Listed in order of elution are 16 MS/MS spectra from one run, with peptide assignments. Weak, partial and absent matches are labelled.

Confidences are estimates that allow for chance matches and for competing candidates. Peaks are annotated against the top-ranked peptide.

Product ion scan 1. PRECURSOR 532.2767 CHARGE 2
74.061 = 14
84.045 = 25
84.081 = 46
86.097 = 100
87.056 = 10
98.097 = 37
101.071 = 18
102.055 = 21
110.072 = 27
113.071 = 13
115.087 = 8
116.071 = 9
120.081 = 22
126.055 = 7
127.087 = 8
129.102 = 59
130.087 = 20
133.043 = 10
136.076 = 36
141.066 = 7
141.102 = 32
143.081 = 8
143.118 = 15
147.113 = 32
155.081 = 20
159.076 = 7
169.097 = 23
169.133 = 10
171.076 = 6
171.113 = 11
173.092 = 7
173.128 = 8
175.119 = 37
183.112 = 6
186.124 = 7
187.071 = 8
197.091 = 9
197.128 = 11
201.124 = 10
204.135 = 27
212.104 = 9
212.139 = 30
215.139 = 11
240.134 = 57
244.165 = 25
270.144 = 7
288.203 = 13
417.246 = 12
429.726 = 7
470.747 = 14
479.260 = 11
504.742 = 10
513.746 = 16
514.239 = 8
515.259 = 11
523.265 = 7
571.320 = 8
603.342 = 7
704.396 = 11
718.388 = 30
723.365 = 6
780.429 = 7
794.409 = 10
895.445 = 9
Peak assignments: 74.061 imm T, 84.081 imm K-NH3, 120.081 imm F, 129.102 y1-H2O, 130.087 y1-NH3, 141.102 a2, 147.113 y1, 169.097 b2, 201.124 y2-NH3, 270.144 b3, 523.265 precursor-H2O²⁺, 723.365 y7, 794.409 y8, 895.445 y9
Putative peptide: (+26.02)-AATAAADFTAK (very low, 35%)

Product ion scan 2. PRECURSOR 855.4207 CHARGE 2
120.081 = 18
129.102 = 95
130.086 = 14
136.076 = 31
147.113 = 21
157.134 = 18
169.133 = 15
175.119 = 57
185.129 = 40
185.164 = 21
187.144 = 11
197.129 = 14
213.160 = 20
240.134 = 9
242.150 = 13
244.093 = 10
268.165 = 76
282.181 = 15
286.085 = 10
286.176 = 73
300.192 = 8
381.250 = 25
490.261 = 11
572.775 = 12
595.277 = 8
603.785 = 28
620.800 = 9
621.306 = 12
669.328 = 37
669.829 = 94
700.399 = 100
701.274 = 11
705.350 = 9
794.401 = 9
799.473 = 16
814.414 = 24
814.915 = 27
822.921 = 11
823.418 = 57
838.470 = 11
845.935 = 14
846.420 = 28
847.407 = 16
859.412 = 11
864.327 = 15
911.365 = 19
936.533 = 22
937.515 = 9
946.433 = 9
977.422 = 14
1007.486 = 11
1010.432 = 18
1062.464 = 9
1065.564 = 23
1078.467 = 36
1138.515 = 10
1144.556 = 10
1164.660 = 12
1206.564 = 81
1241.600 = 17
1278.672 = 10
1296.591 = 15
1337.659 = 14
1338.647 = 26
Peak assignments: 175.119 y1, 286.085 b2-H2O, 490.261 y4, 700.399 y6, 799.473 y7, 823.418 precursor-CH4SO²⁺, 846.420 precursor-H2O²⁺, 911.365 b7, 936.533 y8, 946.433 b8-CH4SO, 1010.432 b8, 1065.564 y9, 1278.672 y11
Putative peptide: (+42.01)-NM(+15.99)QNVEHVPLSLDR (fairly high, 85%)

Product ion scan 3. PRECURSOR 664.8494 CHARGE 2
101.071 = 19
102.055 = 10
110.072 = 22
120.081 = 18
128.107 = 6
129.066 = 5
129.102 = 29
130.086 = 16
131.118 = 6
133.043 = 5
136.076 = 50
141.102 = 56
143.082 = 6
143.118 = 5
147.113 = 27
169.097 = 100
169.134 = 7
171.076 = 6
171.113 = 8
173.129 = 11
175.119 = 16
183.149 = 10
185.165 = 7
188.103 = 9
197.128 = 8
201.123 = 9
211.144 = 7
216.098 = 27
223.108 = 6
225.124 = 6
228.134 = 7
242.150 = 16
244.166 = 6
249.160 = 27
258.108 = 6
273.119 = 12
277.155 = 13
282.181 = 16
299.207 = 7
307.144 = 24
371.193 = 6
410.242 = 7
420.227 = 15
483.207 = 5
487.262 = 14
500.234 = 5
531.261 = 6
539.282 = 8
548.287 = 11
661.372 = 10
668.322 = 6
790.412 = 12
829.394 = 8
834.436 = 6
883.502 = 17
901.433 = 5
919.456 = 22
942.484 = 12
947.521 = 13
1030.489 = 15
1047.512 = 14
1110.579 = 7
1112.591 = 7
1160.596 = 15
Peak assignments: 101.071 imm Q, 102.055 imm E, 129.102 y1-H2O, 130.086 y1-NH3, 133.043 imm C(cam), 141.102 a2, 147.113 y1, 169.097 b2, 242.150 internal LQ, 258.108 internal QE, 282.181 b3, 307.144 y2, 371.193 internal LQE, 410.242 b4, 420.227 y3, 500.234 internal LQEE, 531.261 y4-NH3, 539.282 b5, 548.287 y4, 661.372 y5, 668.322 b6, 790.412 y6, 919.456 y7, 1030.489 y8-NH3, 1047.512 y8, 1160.596 y9
Putative peptide: (+26.02)-AALQEELQLC(+57.02)K (fairly high, 90%)

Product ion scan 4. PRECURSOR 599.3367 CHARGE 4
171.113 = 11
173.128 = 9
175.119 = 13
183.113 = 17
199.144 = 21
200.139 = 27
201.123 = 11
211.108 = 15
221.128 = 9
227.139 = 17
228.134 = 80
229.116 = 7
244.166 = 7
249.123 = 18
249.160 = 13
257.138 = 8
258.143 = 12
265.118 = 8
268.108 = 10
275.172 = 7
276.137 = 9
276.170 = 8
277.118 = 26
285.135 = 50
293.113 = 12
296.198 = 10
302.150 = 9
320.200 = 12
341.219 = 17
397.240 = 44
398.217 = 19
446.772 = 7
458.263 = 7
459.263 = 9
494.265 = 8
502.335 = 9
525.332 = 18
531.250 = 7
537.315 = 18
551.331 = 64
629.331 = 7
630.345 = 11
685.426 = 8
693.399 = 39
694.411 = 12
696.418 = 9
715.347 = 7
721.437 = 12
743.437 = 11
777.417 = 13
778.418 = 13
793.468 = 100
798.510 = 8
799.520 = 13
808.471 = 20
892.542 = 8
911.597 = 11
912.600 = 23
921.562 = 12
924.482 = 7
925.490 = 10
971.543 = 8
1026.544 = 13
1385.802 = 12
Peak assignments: 175.119 y1, 200.139 a2, 211.108 b2-NH3, 228.134 b2, 276.170 y2, 296.198 internal VVP, 320.200 y5²⁺, 341.219 b3, 397.240 y7²⁺, 446.772 y8²⁺, 502.335 y4, 630.345 y17³⁺, 693.399 y13²⁺, 696.418 y6, 793.468 y7, 892.542 y8, 1026.544 y18²⁺, 1385.802 y13
Putative peptide: INIYEVM(+15.99)KPPAEVVPGHLITR selected as M+2 (high, 99%)

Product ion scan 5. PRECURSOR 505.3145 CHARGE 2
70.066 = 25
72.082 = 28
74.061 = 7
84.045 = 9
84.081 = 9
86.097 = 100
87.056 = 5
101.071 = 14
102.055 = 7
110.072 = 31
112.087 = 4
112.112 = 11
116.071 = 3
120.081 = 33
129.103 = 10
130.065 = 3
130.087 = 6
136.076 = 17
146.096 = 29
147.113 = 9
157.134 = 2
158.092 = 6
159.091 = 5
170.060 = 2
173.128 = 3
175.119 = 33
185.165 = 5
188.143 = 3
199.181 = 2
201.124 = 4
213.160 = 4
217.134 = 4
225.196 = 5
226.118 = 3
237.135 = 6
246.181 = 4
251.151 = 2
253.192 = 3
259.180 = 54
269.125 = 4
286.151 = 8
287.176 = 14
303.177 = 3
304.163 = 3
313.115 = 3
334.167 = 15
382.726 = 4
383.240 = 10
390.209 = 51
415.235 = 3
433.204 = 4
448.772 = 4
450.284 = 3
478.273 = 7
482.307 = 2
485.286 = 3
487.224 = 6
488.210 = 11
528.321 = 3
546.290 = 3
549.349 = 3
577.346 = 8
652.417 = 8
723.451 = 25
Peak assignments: 72.082 imm V, 84.081 imm K-NH3, 86.097 imm L/I, 110.072 imm H, 112.112 a1, 120.081 imm F, 129.103 y1-H2O, 130.087 y1-NH3, 147.113 y1, 185.165 internal LV-CO, 213.160 internal LV, 237.135 internal VH, 246.181 y2, 259.180 a2, 287.176 b2, 382.726 b7²⁺, 383.240 y3, 415.235 b4, 482.307 y4, 528.321 b5, 652.417 y6, 723.451 y7
Putative peptide: (+26.02)-LFAGLVHVK (low, 60%)

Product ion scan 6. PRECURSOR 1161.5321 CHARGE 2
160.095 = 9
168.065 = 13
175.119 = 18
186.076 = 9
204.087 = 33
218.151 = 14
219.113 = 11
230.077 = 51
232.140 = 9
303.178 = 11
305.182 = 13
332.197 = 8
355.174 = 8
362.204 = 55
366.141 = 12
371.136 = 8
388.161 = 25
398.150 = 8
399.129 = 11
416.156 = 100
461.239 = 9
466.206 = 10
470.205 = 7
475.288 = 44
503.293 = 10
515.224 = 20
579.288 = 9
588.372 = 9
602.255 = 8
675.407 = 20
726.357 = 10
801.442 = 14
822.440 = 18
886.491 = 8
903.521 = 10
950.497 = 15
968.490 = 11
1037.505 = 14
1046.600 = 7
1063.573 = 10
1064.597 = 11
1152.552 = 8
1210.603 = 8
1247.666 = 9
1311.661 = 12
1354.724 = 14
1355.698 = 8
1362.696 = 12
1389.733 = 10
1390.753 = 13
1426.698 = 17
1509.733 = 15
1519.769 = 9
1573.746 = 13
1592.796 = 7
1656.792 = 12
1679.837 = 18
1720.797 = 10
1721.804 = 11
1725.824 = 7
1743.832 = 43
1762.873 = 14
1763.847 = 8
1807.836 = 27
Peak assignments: 218.151 y2, 230.077 b2, 305.182 y3, 362.204 y4, 388.161 a3, 398.150 b3-H2O, 399.129 b3-NH3, 416.156 b3, 475.288 y5, 515.224 b4, 588.372 y6, 602.255 b5, 675.407 y7, 822.440 y8, 950.497 y9, 1063.573 y10, 1509.733 y14-CH4SO, 1656.792 y15-CH4SO, 1720.797 y15, 1721.804 y15 M+1, 1743.832 y16-CH4SO, 1807.836 y16
Putative peptide: DNWVSFMDTM(+31.99)LQM(+15.99)SILGSAK (low, 60%); alternatively DNWVSFM(+31.99)DTMLQM(+15.99)SILGSAK (very low, 30%)
The site of the modification is ambiguous.

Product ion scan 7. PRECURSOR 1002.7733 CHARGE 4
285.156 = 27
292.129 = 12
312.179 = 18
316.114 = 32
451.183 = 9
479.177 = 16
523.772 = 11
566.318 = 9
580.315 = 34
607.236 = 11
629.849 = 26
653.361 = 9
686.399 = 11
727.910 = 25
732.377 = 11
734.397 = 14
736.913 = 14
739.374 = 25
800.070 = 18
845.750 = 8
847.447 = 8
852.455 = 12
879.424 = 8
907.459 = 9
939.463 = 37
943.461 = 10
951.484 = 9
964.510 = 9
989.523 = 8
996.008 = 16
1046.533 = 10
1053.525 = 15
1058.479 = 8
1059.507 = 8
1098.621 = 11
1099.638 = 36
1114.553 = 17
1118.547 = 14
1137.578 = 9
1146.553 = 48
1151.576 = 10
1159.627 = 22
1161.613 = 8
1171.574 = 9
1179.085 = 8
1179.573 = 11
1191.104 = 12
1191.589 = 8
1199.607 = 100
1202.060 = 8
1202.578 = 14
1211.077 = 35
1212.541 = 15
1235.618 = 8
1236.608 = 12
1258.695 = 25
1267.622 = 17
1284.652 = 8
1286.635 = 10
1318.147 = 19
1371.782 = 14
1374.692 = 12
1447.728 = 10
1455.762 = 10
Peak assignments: 285.156 b3, 316.114 internal EGE, 523.772 b10²⁺, 580.315 b11²⁺, 629.849 b12²⁺, 686.399 b13²⁺, 727.910 b14-H2O²⁺, 732.377 y12²⁺, 734.397 b7, 736.913 b14²⁺, 739.374 y6, 852.455 y7, 939.463 y16²⁺, 989.523 y8, 996.008 y17²⁺, 1046.533 b10, 1053.525 y18²⁺, 1114.553 y20-CH4SO²⁺, 1146.553 y20²⁺, 1159.627 b11, 1202.060 y21-H2O²⁺, 1202.578 y21-NH3²⁺, 1211.077 y21²⁺, 1235.618 y22-CH4SO²⁺, 1258.695 b12, 1267.622 y22²⁺, 1318.147 y23²⁺, 1371.782 b13, 1374.692 y24²⁺
Putative peptide: GVQIQAHPSQLVLTLEGEDLGELDKAM(+15.99)QHISYLNSR selected as M+2 (fairly high, 90%)

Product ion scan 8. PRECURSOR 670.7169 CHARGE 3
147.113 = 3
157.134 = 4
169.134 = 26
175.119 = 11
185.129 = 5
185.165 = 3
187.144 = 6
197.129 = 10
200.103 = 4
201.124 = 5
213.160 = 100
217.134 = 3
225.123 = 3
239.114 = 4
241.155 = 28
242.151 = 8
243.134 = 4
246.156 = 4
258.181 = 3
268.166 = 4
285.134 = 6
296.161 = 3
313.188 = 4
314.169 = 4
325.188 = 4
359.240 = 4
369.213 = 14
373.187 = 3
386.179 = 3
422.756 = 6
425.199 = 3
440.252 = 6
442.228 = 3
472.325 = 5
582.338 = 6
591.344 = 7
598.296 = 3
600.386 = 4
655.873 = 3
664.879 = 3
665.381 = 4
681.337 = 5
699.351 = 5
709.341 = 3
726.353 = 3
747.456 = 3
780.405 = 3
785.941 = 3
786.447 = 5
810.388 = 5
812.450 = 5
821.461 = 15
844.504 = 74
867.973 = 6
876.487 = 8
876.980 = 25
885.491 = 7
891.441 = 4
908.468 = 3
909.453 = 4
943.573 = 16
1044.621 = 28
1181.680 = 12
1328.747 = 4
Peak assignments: 157.134 internal AL-CO, 169.134 internal VP-CO, 175.119 y1, 185.129 internal AL, 197.129 internal VP, 200.103 internal QA, 201.124 internal TV, 213.160 a2, 225.123 internal LE-H2O, 239.114 internal HT, 241.155 b2, 242.151 internal LQ, 243.134 internal LE, 246.156 y2, 285.134 internal FH, 296.161 internal ALE-H2O, 313.188 internal LQA, 314.169 internal ALE, 359.240 y3, 369.213 b3, 373.187 internal PFQ, 422.756 y7²⁺, 440.252 b4, 442.228 internal QALE, 472.325 y4, 582.338 y10-H2O²⁺, 591.344 y10²⁺, 600.386 y5, 655.873 y11-H2O²⁺, 664.879 y11²⁺, 665.381 y11²⁺ M+1, 747.456 y6, 785.941 y13²⁺, 786.447 y13²⁺ M+1, 812.450 y14-H2O²⁺, 821.461 y14²⁺, 844.504 y7, 876.487 y15-H2O²⁺, 876.980 y15-NH3²⁺, 885.491 y15²⁺, 943.573 y8, 1044.621 y9, 1181.680 y10, 1328.747 y11
Putative peptide: (+26.02)-TLQALEFHTVPFQLLAR (fairly high, 85%)

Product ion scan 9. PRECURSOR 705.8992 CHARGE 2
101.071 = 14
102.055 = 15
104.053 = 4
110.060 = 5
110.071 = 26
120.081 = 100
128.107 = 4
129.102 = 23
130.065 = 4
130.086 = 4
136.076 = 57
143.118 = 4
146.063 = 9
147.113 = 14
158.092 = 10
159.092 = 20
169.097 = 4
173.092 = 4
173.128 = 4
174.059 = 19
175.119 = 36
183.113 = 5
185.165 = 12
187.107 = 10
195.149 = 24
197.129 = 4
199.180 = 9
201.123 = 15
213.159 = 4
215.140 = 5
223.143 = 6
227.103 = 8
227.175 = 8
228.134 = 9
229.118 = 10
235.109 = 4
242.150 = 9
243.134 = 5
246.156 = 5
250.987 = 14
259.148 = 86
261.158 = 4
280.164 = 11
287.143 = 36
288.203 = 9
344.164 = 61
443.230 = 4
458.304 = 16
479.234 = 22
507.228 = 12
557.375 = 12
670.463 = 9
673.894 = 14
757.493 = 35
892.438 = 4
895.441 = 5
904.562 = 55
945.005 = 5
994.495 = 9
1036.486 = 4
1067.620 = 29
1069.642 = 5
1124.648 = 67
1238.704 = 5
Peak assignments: 104.053 imm M, 120.081 imm F, 136.076 imm Y, 146.063 a1, 158.092 y1-NH3, 173.128 internal SL-CO, 174.059 b1, 175.119 y1, 183.113 internal SL-H2O, 185.165 internal LV-CO, 199.180 internal LL-CO, 201.123 internal SL, 213.159 internal LV, 223.143 b2-CH4SO, 227.175 internal LL, 235.109 internal FS, 259.148 a2, 280.164 b3-CH4SO, 287.143 b2, 288.203 y2, 344.164 b3, 443.230 b4-CH4SO, 458.304 y4, 479.234 a4, 507.228 b4, 557.375 y5, 670.463 y6, 673.894 precursor-CH4SO²⁺, 757.493 y7, 904.562 y8, 1067.620 y9, 1124.648 y10
Putative peptide: (+26.02)-M(+15.99)LGYFSLVGLLR (fairly high, 90%)

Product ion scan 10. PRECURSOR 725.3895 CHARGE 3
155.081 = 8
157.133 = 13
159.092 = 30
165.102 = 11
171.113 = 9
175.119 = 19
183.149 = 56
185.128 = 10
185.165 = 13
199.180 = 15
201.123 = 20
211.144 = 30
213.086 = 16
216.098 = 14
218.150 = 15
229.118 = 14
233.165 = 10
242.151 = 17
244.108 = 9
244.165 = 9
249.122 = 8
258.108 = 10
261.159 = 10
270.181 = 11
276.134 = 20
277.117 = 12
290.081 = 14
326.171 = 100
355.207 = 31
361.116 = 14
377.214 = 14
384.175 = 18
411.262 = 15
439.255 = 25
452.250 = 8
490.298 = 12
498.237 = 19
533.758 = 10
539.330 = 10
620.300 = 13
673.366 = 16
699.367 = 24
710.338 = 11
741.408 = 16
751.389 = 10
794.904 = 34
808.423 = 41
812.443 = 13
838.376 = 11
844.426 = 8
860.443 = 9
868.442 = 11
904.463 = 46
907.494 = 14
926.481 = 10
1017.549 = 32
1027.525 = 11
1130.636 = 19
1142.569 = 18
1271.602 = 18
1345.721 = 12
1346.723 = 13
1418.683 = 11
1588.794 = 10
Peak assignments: 159.092 imm W, 175.119 y1, 183.149 a2, 201.123 internal DL-CO, 211.144 b2, 216.098 internal SQ, 229.118 internal DL, 233.165 internal LF-CO, 242.151 internal QL, 244.108 internal GW, 261.159 internal LF, 326.171 b3, 377.214 y3, 411.262 a4, 439.255 b4, 490.298 y4, 673.366 y11²⁺, 868.442 y14²⁺, 904.463 y7, 1017.549 y8, 1130.636 y9, 1345.721 y11, 1346.723 y11 M+1
Putative peptide: (+26.02)-LADLFGWSQLIYNHITTR (fairly high, 85%)

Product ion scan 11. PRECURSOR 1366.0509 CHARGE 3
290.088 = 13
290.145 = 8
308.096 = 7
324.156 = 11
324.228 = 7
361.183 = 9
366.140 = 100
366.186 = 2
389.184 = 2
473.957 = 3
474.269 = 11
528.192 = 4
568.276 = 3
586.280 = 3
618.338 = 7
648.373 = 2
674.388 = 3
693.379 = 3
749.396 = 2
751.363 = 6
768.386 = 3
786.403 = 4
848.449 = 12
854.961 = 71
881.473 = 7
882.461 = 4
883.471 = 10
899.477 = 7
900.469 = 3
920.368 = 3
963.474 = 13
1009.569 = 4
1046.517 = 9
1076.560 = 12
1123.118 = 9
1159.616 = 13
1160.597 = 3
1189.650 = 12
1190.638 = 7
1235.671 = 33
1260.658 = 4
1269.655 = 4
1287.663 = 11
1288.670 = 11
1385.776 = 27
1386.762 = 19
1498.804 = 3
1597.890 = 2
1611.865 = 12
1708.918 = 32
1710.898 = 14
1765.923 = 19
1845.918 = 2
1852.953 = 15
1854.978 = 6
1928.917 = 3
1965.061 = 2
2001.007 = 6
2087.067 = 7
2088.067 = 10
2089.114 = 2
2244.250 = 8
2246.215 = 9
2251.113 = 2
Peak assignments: 290.145 y2, 324.156 internal PPE, 324.228 internal PIL, 361.183 y3, 389.184 internal M(+15.99)IQ, 474.269 y4, 568.276 b5-H2O, 586.280 b5, 674.388 y6, 693.379 y13²⁺, 749.396 y14-NH3²⁺, 768.386 b7-H2O, 786.403 b7, 848.449 y8, 854.961 y16²⁺, 881.473 b8-H2O, 882.461 b8-NH3, 883.471 y17²⁺, 899.477 b8, 963.474 y9, 1046.517 b9, 1076.560 y10, 1159.616 b10, 1189.650 y11, 1269.655 b11-H2O, 1287.663 b11, 1288.670 b11 M+1, 1385.776 y13, 1611.865 y15, 1708.918 y16, 1765.923 y17, 1852.953 y18, 2087.067 y20, 2088.067 y20 M+1
Putative peptide: QDLTQSLIM(+15.99)IQPILYAYSFSGPPEPVLLDSSSILADR selected as M+2 (high, 99%)

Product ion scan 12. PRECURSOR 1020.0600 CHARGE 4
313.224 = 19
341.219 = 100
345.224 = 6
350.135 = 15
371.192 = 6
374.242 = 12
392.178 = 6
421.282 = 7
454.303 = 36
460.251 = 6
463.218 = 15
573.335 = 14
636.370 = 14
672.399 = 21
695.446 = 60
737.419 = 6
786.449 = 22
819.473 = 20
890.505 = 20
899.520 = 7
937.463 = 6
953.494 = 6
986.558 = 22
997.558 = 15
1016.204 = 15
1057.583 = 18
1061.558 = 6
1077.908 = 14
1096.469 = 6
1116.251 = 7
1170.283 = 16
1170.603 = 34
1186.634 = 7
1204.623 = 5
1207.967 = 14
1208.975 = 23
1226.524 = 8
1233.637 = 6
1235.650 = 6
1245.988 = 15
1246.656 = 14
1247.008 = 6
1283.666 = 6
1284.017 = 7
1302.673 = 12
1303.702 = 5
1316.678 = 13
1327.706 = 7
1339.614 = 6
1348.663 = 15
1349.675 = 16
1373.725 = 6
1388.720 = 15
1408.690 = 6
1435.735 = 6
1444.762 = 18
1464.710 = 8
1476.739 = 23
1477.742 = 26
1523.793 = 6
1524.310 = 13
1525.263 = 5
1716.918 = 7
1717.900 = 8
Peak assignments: 313.224 a3, 341.219 b3, 350.135 internal YDA, 421.282 internal PPLI, 454.303 b4, 463.218 internal LYDA, 695.446 y6, 1016.204 y27³⁺, 1207.967 y32³⁺, 1444.762 y25²⁺, 1523.793 y27²⁺, 1716.918 y14
Putative peptide: NLLILYDAIGTLADSVGHHLNKPEYIQM(+15.99)LMPPLIQK selected as M+2 (very low, 35%); alternatively NLLILYDAIGTLADSVGHHLNKPEYIQMLM(+15.99)PPLIQK selected as M+2 (very low, 20%)
The site of the modification is ambiguous.

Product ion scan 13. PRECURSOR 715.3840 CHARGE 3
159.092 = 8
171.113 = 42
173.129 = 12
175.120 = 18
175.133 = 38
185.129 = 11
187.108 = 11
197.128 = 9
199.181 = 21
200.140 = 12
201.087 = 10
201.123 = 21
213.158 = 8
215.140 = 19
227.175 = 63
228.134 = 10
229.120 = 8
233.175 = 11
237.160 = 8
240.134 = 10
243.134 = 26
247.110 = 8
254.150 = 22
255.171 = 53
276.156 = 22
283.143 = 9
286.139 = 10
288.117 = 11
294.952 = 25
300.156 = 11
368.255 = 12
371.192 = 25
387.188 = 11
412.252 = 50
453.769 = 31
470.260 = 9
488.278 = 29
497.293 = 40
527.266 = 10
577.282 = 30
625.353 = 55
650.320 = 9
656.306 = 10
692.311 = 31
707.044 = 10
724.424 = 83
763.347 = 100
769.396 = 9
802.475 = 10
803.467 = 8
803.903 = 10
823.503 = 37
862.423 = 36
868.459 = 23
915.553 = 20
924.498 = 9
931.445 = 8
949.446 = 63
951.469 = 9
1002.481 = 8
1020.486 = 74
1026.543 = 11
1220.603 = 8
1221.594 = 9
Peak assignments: 171.113 internal VA, 173.129 internal VT-CO, 185.129 internal IA, 187.108 internal SV, 200.140 internal QV-CO, 201.087 internal AE, 201.123 internal VT, 213.158 internal VL, 215.140 internal LE-CO, 227.175 a2, 228.134 internal QV, 237.160 b2-H2O, 243.134 internal LE, 255.171 b2, 276.156 y2, 286.139 internal VAD, 288.117 internal ADT, 368.255 b3, 371.192 internal LEQ, 387.188 y3-H2O, 470.260 internal VLEQ, 497.293 b4, 577.282 y5, 625.353 b5, 692.311 y6, 724.424 b6, 763.347 y7, 823.503 b7, 862.423 y8, 931.445 y9-H2O, 949.446 y9, 1002.481 y10-H2O, 1020.486 y10, 1220.603 y12
Putative peptide: (+42.01)-LVLEQVVTSIASVADTAEEK (fairly high, 90%)

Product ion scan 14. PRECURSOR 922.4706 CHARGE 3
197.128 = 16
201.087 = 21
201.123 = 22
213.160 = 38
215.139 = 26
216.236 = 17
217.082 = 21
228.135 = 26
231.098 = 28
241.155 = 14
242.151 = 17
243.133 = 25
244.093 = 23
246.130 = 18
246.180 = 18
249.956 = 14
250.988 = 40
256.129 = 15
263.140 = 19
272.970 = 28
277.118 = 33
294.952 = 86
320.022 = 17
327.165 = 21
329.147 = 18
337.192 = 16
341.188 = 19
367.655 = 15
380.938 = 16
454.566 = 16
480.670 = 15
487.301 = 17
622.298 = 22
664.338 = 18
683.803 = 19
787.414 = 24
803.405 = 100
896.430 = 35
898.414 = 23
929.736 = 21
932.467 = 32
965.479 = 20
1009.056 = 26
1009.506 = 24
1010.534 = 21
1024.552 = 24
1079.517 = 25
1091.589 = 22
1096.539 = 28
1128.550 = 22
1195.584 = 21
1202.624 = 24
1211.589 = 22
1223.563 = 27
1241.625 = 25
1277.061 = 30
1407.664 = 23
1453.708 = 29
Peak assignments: 231.098 b2, 896.430 y7, 1009.506 y8, 1079.517 y9-NH3, 1096.539 y9, 1195.584 b10
Putative peptide: TEIIEDLAFYSSTVVSLLM(+15.99)TC(+57.02)VEK selected as M+1 (low, 60%)

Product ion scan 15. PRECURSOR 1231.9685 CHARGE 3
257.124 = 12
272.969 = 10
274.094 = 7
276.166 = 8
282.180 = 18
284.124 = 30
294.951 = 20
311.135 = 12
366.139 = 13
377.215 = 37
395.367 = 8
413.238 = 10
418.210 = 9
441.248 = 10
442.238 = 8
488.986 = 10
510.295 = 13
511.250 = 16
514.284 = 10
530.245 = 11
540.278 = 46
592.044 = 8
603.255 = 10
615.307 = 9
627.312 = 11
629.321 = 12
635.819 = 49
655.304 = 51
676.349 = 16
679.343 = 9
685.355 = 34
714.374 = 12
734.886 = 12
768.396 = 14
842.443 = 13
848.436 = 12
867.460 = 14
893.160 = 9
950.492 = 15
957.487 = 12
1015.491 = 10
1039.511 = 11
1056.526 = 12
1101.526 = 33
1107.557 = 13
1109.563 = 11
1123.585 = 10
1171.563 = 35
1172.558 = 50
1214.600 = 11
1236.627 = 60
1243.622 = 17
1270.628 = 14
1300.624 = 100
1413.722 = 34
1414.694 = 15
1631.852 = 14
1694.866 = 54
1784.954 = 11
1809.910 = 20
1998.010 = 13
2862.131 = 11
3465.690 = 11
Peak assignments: 257.124 b2, 276.166 y2, 282.180 internal PAL, 284.124 internal DPA, 311.135 b3-NH3, 377.215 y3, 413.238 internal VDVV, 441.248 b4, 511.250 b5-NH3, 540.278 y4, 615.307 b6, 655.304 y5, 714.374 b7, 768.396 y6, 842.443 b8, 867.460 y7, 950.492 y8-CH4SO, 1039.511 b10-NH3, 1056.526 b10, 1101.526 y9, 1171.563 b11, 1172.558 y10, 1236.627 y12-CH4SO, 1243.622 y11, 1270.628 b12, 1300.624 y12, 1413.722 y13, 1694.866 y16, 1809.910 y17, 1998.010 b19
Putative peptide: QQALSSVQDVDVVVSDLVDPALLGAASM(+15.99)VLDYTTR selected as M+2 (high, 99%)

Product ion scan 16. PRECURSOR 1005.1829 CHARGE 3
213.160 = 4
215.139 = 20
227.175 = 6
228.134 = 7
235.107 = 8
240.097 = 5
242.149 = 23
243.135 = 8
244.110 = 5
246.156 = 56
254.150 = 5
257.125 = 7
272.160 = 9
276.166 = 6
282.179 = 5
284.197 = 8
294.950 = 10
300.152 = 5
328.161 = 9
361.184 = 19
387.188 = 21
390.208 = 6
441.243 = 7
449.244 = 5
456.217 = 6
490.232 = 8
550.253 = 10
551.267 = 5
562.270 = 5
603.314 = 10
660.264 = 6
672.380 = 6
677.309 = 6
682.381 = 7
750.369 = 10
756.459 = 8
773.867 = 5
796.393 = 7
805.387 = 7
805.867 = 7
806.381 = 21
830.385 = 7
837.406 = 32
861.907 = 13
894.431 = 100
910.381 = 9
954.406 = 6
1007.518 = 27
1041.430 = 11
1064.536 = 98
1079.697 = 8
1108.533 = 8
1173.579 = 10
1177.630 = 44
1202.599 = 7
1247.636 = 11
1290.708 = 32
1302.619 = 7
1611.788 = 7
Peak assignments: 215.139 internal LE-CO, 227.175 internal LL, 228.134 internal GLG, 235.107 internal SF, 242.149 internal LQ, 243.135 internal LE, 246.156 y2, 254.150 b3-H2O, 257.125 internal QQ, 272.160 b3, 284.197 internal LLG, 328.161 internal QAQ, 361.184 y3, 387.188 b4, 441.243 internal LQAQ, 490.232 y4, 550.253 b5, 603.314 y5, 750.369 y6, 837.406 y7, 894.431 y8, 910.381 b9, 1007.518 y9, 1041.430 b10, 1064.536 y10, 1177.630 y11, 1290.708 y12
Putative peptide: SAIDYSDSAMLQAQQLLLGLGSFLEDAR selected as M+1 (high, 98%)

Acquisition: Species of origin: Homo sapiens. The digest was prepared with trypsin. Acquired on Q Exactive Plus with HCD.